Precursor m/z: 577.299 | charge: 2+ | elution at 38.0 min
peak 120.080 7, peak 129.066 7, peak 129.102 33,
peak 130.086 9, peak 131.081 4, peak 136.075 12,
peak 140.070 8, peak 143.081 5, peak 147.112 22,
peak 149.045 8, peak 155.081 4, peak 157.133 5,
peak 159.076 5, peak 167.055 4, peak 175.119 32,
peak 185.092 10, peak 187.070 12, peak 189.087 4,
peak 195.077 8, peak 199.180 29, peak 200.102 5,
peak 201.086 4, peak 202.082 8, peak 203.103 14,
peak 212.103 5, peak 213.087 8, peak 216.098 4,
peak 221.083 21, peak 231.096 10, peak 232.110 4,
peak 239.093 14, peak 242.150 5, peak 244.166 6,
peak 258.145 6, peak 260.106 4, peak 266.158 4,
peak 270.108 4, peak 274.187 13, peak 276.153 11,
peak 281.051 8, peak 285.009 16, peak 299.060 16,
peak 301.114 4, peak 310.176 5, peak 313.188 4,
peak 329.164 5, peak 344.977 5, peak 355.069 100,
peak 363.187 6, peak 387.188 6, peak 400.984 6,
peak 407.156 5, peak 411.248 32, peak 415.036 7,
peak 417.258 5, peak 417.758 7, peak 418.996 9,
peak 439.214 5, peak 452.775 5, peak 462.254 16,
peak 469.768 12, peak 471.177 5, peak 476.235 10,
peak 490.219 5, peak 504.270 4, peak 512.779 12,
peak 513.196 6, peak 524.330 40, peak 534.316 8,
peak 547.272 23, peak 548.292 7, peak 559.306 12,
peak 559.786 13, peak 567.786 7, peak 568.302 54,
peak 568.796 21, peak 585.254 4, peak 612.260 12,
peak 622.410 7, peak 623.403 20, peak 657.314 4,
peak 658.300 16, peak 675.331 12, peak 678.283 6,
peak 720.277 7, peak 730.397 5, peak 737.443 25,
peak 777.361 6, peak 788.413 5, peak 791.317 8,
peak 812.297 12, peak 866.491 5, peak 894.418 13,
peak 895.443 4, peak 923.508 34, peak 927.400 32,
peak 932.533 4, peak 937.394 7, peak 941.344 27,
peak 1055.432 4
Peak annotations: y1+ (175.119) | y2+ (274.187) | y3+ (411.248) | y4+ (524.330) | y5+ (623.403) | y6+ (737.443) | y7+ (866.491) | y8+ (923.508) | y8++ (462.254) | y9++ (512.779) | b2+ (231.096) | y9-NH3++ (504.270) | b2-H2O+ (213.087) | b3-H2O+ (270.108) | b5-H2O+ (513.196) | b6-H2O+ (612.260) | a2+ (203.103) | prec-H2O++ (568.302) | prec-NH3++ (568.796) | internal GEN (301.114)
Proposed sequence: ETGENVLHVR
Assignment confidence: very strong
PTMs: none; Molecular formula: C48H80N16O17; Intensity explained: 31%; Neutral mass: 1152.583 Da

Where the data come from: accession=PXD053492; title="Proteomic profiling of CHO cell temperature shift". This one is from Cricetulus griseus. The sample: strain: CHO-K1 (monoclonal antibody producing); material: cells; medium: SFM-II; treatment: 37 °C (no shift). Enzymatic digestion was performed using trypsin. Which instrument and fragmentation? Orbitrap Eclipse and HCD.